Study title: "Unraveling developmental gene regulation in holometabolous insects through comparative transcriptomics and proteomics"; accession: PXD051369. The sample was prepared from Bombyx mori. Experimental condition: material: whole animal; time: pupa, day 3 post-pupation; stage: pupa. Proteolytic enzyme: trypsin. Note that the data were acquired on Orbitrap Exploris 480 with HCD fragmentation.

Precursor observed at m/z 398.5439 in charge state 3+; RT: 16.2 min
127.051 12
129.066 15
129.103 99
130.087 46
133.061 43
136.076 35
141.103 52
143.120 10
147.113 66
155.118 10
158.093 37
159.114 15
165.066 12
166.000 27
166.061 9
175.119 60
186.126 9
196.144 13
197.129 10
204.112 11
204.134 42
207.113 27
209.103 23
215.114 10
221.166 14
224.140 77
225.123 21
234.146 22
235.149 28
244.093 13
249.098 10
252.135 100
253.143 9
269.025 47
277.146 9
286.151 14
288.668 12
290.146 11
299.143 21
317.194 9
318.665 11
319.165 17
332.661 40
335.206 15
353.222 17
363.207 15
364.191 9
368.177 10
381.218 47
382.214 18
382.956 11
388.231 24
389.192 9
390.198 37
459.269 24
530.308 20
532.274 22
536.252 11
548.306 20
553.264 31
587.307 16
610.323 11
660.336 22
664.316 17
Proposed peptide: unidentified
Neutral mass: 1192.610 Da